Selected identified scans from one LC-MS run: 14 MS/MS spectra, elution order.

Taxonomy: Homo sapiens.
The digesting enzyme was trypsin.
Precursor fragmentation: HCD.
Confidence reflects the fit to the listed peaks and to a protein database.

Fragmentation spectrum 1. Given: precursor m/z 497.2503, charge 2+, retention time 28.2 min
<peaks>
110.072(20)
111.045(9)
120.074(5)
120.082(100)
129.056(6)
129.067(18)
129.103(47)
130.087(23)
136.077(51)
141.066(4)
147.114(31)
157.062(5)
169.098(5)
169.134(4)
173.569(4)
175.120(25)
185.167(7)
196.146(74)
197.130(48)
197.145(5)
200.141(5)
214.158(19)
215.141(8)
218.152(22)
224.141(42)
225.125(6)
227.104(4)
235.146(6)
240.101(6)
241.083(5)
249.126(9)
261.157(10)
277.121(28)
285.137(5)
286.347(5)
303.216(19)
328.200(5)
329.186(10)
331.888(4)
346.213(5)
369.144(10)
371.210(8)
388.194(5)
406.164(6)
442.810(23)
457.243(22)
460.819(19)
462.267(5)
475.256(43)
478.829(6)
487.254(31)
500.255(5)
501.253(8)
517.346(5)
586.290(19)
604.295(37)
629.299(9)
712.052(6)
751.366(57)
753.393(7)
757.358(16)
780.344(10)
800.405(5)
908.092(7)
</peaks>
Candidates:
  QLFEEQAK as its M+1 isotope [high]
Annotated peaks: 120.082 is Imm-F, 751.366 is y(6), 129.103 is y(1)-H2O, 475.256 is y(4), 224.141 is b(2)-H2O, 604.295 is y(5), 147.114 is y(1), 277.121 is int FE, 130.087 is y(1)-NH3, 457.243 is y(4)-H2O, 218.152 is y(2), 214.158 is a(2), 586.290 is y(5)-H2O, 757.358 is b(6)-H2O, 329.186 is y(3)-NH3, 629.299 is b(5)-H2O, 249.126 is int FE-CO, 371.210 is b(3)-H2O, 406.164 is int FEE, 225.125 is b(2)-NH3, 500.255 is b(4)-H2O, 346.213 is y(3), 200.141 is y(2)-H2O, 328.200 is y(3)-H2O

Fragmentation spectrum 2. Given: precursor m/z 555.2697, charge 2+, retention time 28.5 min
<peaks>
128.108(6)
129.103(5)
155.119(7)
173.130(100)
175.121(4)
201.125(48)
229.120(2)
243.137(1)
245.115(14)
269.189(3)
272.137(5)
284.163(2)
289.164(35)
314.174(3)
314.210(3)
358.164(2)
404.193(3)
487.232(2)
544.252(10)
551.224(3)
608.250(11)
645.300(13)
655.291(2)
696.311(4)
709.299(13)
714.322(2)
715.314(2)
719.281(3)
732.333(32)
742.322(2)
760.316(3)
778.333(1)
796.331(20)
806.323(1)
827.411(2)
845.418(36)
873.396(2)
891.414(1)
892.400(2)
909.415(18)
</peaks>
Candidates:
  TVLSTGM(+15.99)DNR [very high]
Annotated peaks: 173.130 is a(2), 201.125 is b(2), 845.418 is y(8)-CH4SO, 289.164 is y(2), 732.333 is y(7)-CH4SO, 796.331 is y(7), 909.415 is y(8), 709.299 is y(6), 645.300 is y(6)-CH4SO, 608.250 is y(5), 544.252 is y(5)-CH4SO, 272.137 is y(2)-NH3, 175.121 is y(1), 404.193 is y(3), 551.224 is y(4), 314.210 is b(3), 487.232 is y(4)-CH4SO, 891.414 is y(8)-H2O

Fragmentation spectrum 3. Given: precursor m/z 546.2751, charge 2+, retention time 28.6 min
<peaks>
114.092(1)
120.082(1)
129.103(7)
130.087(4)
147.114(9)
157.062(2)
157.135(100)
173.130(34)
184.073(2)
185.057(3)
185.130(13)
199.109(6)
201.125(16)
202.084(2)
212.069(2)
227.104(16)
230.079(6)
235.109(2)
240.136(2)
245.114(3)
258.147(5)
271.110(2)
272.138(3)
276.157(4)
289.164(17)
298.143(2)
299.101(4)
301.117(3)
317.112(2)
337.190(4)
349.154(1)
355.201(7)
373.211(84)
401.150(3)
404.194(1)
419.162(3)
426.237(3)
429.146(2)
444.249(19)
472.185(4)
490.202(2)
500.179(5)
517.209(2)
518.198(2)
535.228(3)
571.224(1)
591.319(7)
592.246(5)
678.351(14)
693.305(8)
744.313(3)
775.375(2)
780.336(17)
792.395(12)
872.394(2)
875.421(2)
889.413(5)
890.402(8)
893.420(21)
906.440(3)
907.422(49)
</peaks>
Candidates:
  AIN(+0.98)NSFAPEK [very high]
Annotated peaks: 157.135 is a(2), 373.211 is y(3), 907.422 is y(8), 444.249 is y(4), 227.104 is int PE, 678.351 is y(6), 185.130 is b(2), 792.395 is y(7), 147.114 is y(1), 890.402 is y(8)-NH3, 355.201 is y(3)-H2O, 591.319 is y(5), 129.103 is y(1)-H2O, 230.079 is int N(+0.98)N, 199.109 is int PE-CO, 258.147 is y(2)-H2O, 889.413 is y(8)-H2O, 130.087 is y(1)-NH3, 299.101 is int N(+0.98)NS-H2O, 276.157 is y(2), 426.237 is y(4)-H2O, 184.073 is int NS-H2O, 775.375 is y(7)-NH3, 202.084 is int NS, 317.112 is int N(+0.98)NS, 298.143 is int APE, 235.109 is int SF, 120.082 is Imm-F, 349.154 is int NSF

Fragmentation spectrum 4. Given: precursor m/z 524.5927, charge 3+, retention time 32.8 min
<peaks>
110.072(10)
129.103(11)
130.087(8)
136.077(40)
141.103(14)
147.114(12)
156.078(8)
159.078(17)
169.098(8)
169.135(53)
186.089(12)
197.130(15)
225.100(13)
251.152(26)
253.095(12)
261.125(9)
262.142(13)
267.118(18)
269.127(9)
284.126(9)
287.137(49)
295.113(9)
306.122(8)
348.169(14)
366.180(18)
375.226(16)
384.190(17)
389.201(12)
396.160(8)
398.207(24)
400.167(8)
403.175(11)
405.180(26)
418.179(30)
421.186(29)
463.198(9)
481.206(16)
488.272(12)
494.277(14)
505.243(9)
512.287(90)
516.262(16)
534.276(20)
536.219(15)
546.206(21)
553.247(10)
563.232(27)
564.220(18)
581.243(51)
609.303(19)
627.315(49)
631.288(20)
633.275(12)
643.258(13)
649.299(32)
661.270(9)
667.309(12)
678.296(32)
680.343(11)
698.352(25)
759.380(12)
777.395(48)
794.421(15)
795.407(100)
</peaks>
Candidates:
  TGQMYPVPAN(+0.98)HLDK [very high]
Annotated peaks: 795.407 is y(7), 512.287 is y(4), 169.135 is int PV-CO, 581.243 is b(5), 627.315 is y(5), 287.137 is b(3), 777.395 is y(7)-H2O, 136.077 is Imm-Y, 649.299 is int PAN(+0.98)HLD, 678.296 is b(6), 418.179 is b(4), 421.186 is int PAN(+0.98)H, 563.232 is b(5)-H2O, 251.152 is int HL, 698.352 is y(6), 398.207 is y(7)²⁺, 609.303 is y(5)-H2O, 267.118 is int MY-CO, 366.180 is int N(+0.98)HL, 564.220 is b(5)-NH3, 159.078 is b(2), 375.226 is y(3), 481.206 is int N(+0.98)HLD, 197.130 is int PV, 494.277 is y(4)-H2O, 141.103 is int PA-CO, 262.142 is y(2), 225.100 is int N(+0.98)H-CO, 389.201 is y(7)-H2O²⁺, 253.095 is int N(+0.98)H, 147.114 is y(1), 186.089 is int GQ, 680.343 is y(6)-H2O, 129.103 is y(1)-H2O, 553.247 is a(5), 110.072 is Imm-H, 295.113 is int MY, 284.126 is int PAN(+0.98), 261.125 is int YP, 269.127 is b(3)-H2O, 661.270 is b(6)-NH3, 130.087 is y(1)-NH3, 169.098 is int PA, 400.167 is b(4)-H2O

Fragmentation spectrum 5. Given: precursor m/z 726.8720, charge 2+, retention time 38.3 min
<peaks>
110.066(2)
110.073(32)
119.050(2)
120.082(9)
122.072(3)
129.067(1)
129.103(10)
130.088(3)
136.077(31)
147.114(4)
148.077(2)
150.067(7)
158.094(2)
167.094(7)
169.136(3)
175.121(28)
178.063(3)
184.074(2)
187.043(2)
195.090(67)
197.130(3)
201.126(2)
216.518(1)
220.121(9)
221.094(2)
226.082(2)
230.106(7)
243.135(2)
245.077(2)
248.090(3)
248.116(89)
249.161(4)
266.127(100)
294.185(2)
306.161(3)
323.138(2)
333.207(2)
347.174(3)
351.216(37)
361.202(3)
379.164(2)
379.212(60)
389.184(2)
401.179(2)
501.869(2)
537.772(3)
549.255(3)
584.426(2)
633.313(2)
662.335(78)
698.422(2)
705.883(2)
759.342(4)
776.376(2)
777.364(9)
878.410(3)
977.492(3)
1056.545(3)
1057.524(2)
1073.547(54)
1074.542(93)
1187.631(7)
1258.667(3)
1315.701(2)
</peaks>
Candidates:
  HGAIPVTN(+0.98)LMAGDR [very high]
Annotated peaks: 266.127 is b(3), 1074.542 is y(10), 248.116 is b(3)-H2O, 662.335 is y(6), 195.090 is b(2), 379.212 is b(4), 351.216 is a(4), 110.073 is Imm-H, 175.121 is y(1), 777.364 is y(7), 167.094 is a(2), 1187.631 is y(11), 759.342 is y(7)-H2O, 549.255 is y(5), 361.202 is b(4)-H2O, 1056.545 is y(10)-H2O, 197.130 is int PV, 169.136 is int PV-CO, 878.410 is y(8), 347.174 is y(3), 977.492 is y(9), 1258.667 is y(12), 537.772 is y(10)²⁺, 1057.524 is y(10)-NH3, 201.126 is int VT, 1315.701 is y(13), 401.179 is y(4)-NH3, 158.094 is y(1)-NH3, 389.184 is y(7)²⁺, 129.067 is int GA

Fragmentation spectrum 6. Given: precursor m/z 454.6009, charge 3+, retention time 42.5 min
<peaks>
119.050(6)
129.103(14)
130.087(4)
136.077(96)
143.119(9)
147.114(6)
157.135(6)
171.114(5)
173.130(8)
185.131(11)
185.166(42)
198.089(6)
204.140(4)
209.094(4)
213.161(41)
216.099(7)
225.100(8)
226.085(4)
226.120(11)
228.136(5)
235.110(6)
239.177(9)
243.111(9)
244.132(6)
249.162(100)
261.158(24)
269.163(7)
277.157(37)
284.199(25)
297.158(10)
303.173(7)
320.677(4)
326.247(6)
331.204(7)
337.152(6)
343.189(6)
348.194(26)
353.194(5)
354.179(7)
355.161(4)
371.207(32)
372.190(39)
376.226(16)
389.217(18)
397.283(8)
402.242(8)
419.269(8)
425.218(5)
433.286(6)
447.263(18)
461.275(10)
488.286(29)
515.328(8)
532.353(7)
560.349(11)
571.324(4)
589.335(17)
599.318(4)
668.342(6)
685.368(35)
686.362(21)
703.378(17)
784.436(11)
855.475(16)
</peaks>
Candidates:
  YLVLAVNTVQNK [very high]
Annotated peaks: 249.162 is a(2), 136.077 is Imm-Y, 185.166 is int LV-CO, 213.161 is int LV, 372.190 is y(3)-NH3, 277.157 is b(2), 685.368 is y(6)-H2O, 371.207 is y(3)-H2O, 488.286 is y(4), 284.199 is int VLA, 261.158 is y(2), 389.217 is y(3), 589.335 is y(5), 703.378 is y(6), 376.226 is b(3), 855.475 is y(8)-H2O, 129.103 is y(1)-H2O, 185.131 is int LA, 784.436 is y(7)-H2O, 560.349 is b(5), 243.111 is int QN, 143.119 is int AV-CO, 397.283 is int LVLA, 532.353 is a(5), 216.099 is int NT, 147.114 is y(1), 198.089 is int NT-H2O, 244.132 is y(2)-NH3, 157.135 is int LA-CO, 326.247 is int LVL, 343.189 is y(6)-H2O²⁺, 228.136 is int VQ, 171.114 is int AV, 571.324 is y(5)-H2O, 130.087 is y(1)-NH3

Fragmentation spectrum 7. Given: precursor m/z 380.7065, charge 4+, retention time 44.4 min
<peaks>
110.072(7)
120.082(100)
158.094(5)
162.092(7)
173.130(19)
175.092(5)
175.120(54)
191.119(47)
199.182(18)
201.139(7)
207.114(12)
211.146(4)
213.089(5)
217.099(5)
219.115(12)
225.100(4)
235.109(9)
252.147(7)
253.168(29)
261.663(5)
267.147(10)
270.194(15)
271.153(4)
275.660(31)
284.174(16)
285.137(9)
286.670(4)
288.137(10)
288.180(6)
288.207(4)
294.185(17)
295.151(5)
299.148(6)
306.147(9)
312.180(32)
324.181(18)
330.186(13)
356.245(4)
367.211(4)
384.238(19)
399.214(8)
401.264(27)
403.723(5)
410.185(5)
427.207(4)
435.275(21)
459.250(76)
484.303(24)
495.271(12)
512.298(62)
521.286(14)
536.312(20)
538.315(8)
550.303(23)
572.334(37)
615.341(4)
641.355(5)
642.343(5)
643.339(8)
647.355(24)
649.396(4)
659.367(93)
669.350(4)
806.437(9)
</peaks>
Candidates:
  LRNQMAFSLFHR [very high]
Annotated peaks: 120.082 is Imm-F, 659.367 is y(5), 459.250 is y(3), 512.298 is b(4), 175.120 is y(1), 191.119 is int AF-CO, 572.334 is y(4), 312.180 is y(2), 253.168 is b(2)-NH3, 484.303 is a(4), 384.238 is b(3), 270.194 is b(2), 330.186 is y(5)²⁺, 219.115 is int AF, 495.271 is b(4)-NH3, 207.114 is int FS-CO, 288.137 is int AFS-H2O, 235.109 is int FS, 806.437 is y(6), 285.137 is int FH, 306.147 is int AFS, 399.214 is int RNQ, 643.339 is b(5), 110.072 is Imm-H, 403.723 is y(6)²⁺, 641.355 is y(5)-H2O, 158.094 is y(1)-NH3, 642.343 is y(5)-NH3, 217.099 is int FS-H2O, 295.151 is y(2)-NH3, 286.670 is y(4)²⁺, 271.153 is int RN, 367.211 is b(3)-NH3, 615.341 is a(5), 356.245 is a(3)

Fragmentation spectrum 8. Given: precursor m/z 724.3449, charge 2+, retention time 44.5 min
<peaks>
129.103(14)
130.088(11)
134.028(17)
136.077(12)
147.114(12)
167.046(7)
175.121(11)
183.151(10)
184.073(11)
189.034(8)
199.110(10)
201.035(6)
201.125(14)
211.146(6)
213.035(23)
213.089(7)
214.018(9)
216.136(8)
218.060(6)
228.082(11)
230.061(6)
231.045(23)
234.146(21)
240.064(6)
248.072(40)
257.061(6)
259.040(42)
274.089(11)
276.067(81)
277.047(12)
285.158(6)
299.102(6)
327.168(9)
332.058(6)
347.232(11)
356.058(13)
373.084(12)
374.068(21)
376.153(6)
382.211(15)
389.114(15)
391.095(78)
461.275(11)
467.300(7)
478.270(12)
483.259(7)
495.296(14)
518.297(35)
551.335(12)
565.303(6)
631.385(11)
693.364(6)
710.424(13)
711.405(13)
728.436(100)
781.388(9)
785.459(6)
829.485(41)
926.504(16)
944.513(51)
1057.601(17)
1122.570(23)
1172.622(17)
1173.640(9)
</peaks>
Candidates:
  N(+0.98)C(+57.02)DIDTPLGNLSK [very high]
Annotated peaks: 728.436 is y(7), 276.067 is b(2), 391.095 is b(3), 944.513 is y(9), 259.040 is b(2)-NH3, 829.485 is y(8), 248.072 is a(2), 518.297 is y(5), 234.146 is y(2), 374.068 is b(3)-NH3, 1057.601 is y(10), 1172.622 is y(11), 926.504 is y(9)-H2O, 382.211 is int PLGN, 201.125 is int LS, 129.103 is y(1)-H2O, 495.296 is int PLGNL, 711.405 is y(7)-NH3, 710.424 is y(7)-H2O, 373.084 is b(3)-H2O, 147.114 is y(1), 461.275 is y(4), 347.232 is y(3), 631.385 is y(6), 130.088 is y(1)-NH3, 199.110 is int TP, 183.151 is int PL-CO, 216.136 is y(2)-H2O, 211.146 is int PL, 285.158 is int LGN

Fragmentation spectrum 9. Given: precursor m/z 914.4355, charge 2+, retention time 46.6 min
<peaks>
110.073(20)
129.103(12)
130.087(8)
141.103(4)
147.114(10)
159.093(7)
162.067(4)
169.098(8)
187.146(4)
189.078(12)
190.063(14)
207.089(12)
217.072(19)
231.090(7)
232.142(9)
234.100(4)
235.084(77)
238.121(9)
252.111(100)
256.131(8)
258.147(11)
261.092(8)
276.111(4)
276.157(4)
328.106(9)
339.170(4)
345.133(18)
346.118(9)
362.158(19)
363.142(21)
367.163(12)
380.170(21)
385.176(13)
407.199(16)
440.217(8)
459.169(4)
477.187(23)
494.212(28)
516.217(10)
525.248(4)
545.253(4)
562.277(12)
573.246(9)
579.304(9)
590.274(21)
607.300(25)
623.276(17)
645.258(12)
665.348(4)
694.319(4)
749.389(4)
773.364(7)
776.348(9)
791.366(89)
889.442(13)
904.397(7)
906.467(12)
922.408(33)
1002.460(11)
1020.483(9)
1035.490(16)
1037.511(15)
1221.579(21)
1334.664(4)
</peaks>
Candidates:
  NHQNIWLMPASEMEK [very high]
Annotated peaks: 252.111 is b(2), 791.366 is y(7), 235.084 is b(2)-NH3, 922.408 is y(8), 494.212 is b(4), 607.300 is b(5), 477.187 is b(4)-NH3, 363.142 is b(3)-NH3, 590.274 is b(5)-NH3, 1221.579 is y(10), 380.170 is b(3), 110.073 is Imm-H, 362.158 is b(3)-H2O, 623.276 is y(5), 407.199 is y(3), 1035.490 is y(9), 1037.511 is b(8), 385.176 is int PASE, 889.442 is b(7)-NH3, 645.258 is int PASEME, 129.103 is y(1)-H2O, 906.467 is b(7), 258.147 is y(2)-H2O, 147.114 is y(1), 516.217 is int PASEM, 1020.483 is b(8)-NH3, 776.348 is b(6)-NH3, 238.121 is int PAS-H2O, 579.304 is a(5), 169.098 is int PA, 261.092 is int EM, 256.131 is int PAS, 130.087 is y(1)-NH3, 904.397 is y(8)-H2O, 773.364 is y(7)-H2O, 159.093 is Imm-W, 141.103 is int PA-CO, 234.100 is b(2)-H2O, 1334.664 is y(11), 694.319 is y(6), 276.157 is y(2)

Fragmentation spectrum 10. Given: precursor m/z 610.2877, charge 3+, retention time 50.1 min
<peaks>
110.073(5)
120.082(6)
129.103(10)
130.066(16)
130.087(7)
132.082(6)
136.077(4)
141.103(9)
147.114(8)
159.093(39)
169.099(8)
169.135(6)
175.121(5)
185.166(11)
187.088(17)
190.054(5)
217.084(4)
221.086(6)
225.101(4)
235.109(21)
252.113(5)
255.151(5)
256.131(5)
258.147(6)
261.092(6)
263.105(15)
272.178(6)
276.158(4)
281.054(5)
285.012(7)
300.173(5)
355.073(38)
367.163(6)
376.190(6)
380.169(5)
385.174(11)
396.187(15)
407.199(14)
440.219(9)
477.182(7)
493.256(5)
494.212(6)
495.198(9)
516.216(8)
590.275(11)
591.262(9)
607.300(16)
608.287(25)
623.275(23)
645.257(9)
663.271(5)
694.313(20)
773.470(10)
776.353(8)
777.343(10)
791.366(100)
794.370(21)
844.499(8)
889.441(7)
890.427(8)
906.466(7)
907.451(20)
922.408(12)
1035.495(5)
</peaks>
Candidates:
  NHQN(+0.98)IWLMPASEMEK [high]
Annotated peaks: 791.366 is y(7), 159.093 is Imm-W, 608.287 is b(5), 623.275 is y(5), 794.370 is b(6), 694.313 is y(6), 907.451 is b(7), 396.187 is y(7)²⁺, 407.199 is y(3), 922.408 is y(8), 590.275 is b(5)-H2O, 385.174 is int PASE, 129.103 is y(1)-H2O, 591.262 is b(5)-NH3, 141.103 is int PA-CO, 495.198 is b(4), 645.257 is int PASEME, 147.114 is y(1), 776.353 is b(6)-H2O, 890.427 is b(7)-NH3, 169.099 is int PA, 516.216 is int PASEM, 889.441 is b(7)-H2O, 130.087 is y(1)-NH3, 258.147 is y(2)-H2O, 272.178 is int IW-CO, 261.092 is int EM, 256.131 is int PAS, 252.113 is b(2), 380.169 is b(3), 1035.495 is y(9), 110.073 is Imm-H, 300.173 is int IW, 276.158 is y(2), 217.084 is int SE

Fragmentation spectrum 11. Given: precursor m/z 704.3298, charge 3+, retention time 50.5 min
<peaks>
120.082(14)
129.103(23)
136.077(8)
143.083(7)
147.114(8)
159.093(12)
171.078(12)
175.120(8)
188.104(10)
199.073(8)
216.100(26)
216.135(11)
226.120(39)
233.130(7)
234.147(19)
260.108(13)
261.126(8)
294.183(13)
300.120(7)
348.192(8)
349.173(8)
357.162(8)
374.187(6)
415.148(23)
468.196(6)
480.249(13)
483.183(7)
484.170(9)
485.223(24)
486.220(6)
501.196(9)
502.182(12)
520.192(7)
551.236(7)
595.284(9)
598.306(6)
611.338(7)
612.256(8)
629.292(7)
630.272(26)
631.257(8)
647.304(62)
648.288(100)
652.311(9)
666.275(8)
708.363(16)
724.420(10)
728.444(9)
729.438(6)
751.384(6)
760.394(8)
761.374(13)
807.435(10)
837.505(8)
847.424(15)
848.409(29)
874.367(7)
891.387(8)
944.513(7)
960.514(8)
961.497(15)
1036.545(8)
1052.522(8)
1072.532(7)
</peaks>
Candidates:
  NTSTDFPQMQLSLPSDN(+0.98)SK [very high]
Annotated peaks: 648.288 is y(6), 226.120 is int PQ, 848.409 is y(8), 216.100 is b(2), 630.272 is y(6)-H2O, 485.223 is int PQMQ, 129.103 is y(1)-H2O, 415.148 is int PSDN(+0.98), 234.147 is y(2), 961.497 is y(9), 120.082 is Imm-F, 761.374 is y(7), 260.108 is int QM, 502.182 is b(5)-NH3, 216.135 is y(2)-H2O, 188.104 is a(2), 501.196 is b(5)-H2O, 357.162 is int PQM, 631.257 is y(6)-NH3, 199.073 is b(2)-NH3, 891.387 is b(8), 349.173 is y(3), 666.275 is b(6), 147.114 is y(1), 551.236 is y(5), 300.120 is int PSD, 874.367 is b(8)-NH3, 1072.532 is y(10)-NH3, 598.306 is int PQMQL

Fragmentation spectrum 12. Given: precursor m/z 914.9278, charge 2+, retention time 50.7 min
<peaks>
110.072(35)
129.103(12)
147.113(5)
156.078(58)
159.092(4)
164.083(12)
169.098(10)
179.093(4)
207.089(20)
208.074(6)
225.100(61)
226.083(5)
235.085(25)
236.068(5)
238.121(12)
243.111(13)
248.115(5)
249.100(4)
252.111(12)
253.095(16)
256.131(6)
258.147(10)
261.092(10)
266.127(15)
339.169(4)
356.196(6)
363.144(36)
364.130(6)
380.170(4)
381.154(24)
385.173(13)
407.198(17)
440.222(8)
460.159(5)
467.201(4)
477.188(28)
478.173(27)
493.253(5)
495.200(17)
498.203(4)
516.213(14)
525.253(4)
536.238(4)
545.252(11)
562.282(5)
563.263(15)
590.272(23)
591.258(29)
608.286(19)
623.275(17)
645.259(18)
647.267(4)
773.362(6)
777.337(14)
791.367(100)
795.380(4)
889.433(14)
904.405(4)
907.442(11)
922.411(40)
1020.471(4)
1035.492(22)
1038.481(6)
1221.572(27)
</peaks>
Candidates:
  N(+0.98)HQNIWLMPASEMEK [high]
Annotated peaks: 791.367 is y(7), 225.100 is a(2), 922.411 is y(8), 363.144 is b(3)-H2O, 110.072 is Imm-H, 591.258 is b(5)-NH3, 477.188 is b(4)-H2O, 478.173 is b(4)-NH3, 1221.572 is y(10), 235.085 is b(2)-H2O, 381.154 is b(3), 590.272 is b(5)-H2O, 1035.492 is y(9), 608.286 is b(5), 645.259 is int PASEME, 407.198 is y(3), 495.200 is b(4), 623.275 is y(5), 253.095 is b(2), 266.127 is int HQ, 516.213 is int PASEM, 889.433 is b(7)-H2O, 385.173 is int PASE, 243.111 is int QN, 238.121 is int PAS-H2O, 129.103 is y(1)-H2O, 907.442 is b(7), 258.147 is y(2)-H2O, 169.098 is int PA, 261.092 is int EM, 364.130 is b(3)-NH3, 1038.481 is b(8), 773.362 is y(7)-H2O, 356.196 is int QNI, 256.131 is int PAS, 493.253 is int HQNI, 147.113 is y(1), 236.068 is b(2)-NH3, 536.238 is y(4), 380.170 is int HQN, 467.201 is a(4), 904.405 is y(8)-H2O, 1020.471 is b(8)-H2O, 159.092 is Imm-W

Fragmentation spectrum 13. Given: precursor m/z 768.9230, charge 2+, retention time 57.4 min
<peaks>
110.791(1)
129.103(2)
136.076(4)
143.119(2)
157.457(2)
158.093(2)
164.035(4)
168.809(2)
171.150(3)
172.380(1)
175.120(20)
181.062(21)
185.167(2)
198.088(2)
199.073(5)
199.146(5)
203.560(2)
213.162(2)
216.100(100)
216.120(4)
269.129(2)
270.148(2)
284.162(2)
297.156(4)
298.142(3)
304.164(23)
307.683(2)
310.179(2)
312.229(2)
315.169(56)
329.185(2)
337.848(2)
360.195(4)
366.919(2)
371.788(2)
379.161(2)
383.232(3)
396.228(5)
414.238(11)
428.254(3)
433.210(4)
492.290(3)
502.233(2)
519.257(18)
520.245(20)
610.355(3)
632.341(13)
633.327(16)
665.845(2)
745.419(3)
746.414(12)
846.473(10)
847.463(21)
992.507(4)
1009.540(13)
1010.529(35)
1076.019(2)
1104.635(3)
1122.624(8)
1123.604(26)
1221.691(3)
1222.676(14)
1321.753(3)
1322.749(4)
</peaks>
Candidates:
  SQVVLYTLLSQ(+0.98)ER [very high]
Annotated peaks: 216.100 is b(2), 315.169 is b(3), 1010.529 is y(8), 1123.604 is y(9), 304.164 is y(2), 847.463 is y(7), 520.245 is y(4), 175.120 is y(1), 633.327 is y(5), 1222.676 is y(10), 746.414 is y(6), 414.238 is b(4), 396.228 is b(4)-H2O, 199.073 is b(2)-NH3, 199.146 is int VV, 992.507 is y(8)-H2O, 433.210 is y(3), 136.076 is Imm-Y, 1322.749 is y(11) 13C, 297.156 is b(3)-H2O, 1104.635 is b(10), 1321.753 is y(11), 171.150 is int VV-CO, 298.142 is b(3)-NH3, 213.162 is int VL, 185.167 is int VL-CO, 198.088 is b(2)-H2O, 502.233 is y(4)-H2O, 158.093 is y(1)-NH3, 312.229 is int VVL

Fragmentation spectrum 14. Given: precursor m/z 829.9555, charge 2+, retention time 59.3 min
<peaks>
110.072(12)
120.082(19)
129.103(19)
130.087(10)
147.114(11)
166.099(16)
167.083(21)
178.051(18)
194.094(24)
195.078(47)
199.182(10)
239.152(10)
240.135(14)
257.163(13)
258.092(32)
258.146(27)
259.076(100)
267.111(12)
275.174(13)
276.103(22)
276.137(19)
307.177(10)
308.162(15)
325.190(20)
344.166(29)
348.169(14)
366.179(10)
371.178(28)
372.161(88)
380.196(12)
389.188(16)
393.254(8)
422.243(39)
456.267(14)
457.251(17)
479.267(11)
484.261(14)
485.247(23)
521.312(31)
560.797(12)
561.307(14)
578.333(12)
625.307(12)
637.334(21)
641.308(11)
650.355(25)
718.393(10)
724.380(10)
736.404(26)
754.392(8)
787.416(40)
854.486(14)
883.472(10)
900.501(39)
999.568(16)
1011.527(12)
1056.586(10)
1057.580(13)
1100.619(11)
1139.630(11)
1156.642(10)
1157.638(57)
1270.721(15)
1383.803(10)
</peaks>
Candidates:
  QM(+15.99)LIGTVLHEVFQK [very high]
Annotated peaks: 259.076 is b(2)-NH3, 372.161 is b(3)-NH3, 1157.638 is y(10), 787.416 is y(6), 422.243 is y(3), 900.501 is y(7), 258.092 is b(2)-H2O, 521.312 is y(4), 371.178 is b(3)-H2O, 258.146 is y(2)-NH3, 650.355 is y(5), 485.247 is b(4)-NH3, 276.103 is b(2), 325.190 is b(3)-CH4SO, 120.082 is Imm-F, 276.137 is int FQ, 129.103 is y(1)-H2O, 389.188 is b(3), 999.568 is y(8), 1270.721 is y(11), 854.486 is b(8)-H2O, 484.261 is b(4)-H2O, 348.169 is int HEV-H2O, 275.174 is y(2), 257.163 is y(2)-H2O, 110.072 is Imm-H, 267.111 is int HE, 380.196 is int LHE, 560.797 is b(10)-H2O²⁺, 479.267 is int VLHE, 1100.619 is y(9), 147.114 is y(1), 1139.630 is y(10)-H2O, 883.472 is y(7)-NH3, 366.179 is int HEV, 130.087 is y(1)-NH3, 1383.803 is y(12)